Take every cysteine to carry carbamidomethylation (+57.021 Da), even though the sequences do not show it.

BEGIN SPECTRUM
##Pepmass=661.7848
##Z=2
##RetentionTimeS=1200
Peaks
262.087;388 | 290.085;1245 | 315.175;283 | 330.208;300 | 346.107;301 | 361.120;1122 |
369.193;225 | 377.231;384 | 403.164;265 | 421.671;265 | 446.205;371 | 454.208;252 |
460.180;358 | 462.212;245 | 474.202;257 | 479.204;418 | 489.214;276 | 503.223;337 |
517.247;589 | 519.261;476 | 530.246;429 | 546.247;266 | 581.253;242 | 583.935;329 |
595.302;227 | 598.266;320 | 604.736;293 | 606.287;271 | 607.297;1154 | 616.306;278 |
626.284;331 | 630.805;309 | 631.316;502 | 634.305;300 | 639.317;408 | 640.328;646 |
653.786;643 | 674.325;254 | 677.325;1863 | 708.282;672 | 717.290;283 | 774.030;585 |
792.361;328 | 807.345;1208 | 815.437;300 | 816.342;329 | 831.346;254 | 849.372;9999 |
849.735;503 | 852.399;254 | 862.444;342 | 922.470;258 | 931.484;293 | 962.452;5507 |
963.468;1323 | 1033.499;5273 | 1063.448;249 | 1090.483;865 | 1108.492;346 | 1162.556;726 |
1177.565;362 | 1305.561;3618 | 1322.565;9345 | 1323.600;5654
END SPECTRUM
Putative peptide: CEALGDASWADK 0.99
PTMs: only the fixed ones
Chemical formula: C55H83N15O21S
Error: -4.4 ppm
Matched intensity: 57%
Cleavages seen: 8 of 11
Labelled peaks: 849.372: y8; 1322.565: prec; 962.452: y9; 1033.499: y10; 677.325: y6; 290.085: b2; 361.120: b3; 1162.556: y11; 517.247: y10^2; 519.261: y4; 262.087: a2; 446.205: a4; 792.361: y7; 717.290: b7; 606.287: y5; 474.202: b4

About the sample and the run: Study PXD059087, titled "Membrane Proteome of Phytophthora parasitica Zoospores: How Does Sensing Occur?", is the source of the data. The sample was obtained from Phytophthora nicotianae. Conditions of this sample: material: zoospore cell body membrane fraction; time: zoospore stage; medium: V8 liquid medium, then 2% water agar for 7 days, zoospores released in water; extract: membrane-enriched (Mem-PER), SDS-PAGE gel band in-gel tryptic digest. The proteins underwent trypsin digestion. MS used: timsTOF Pro.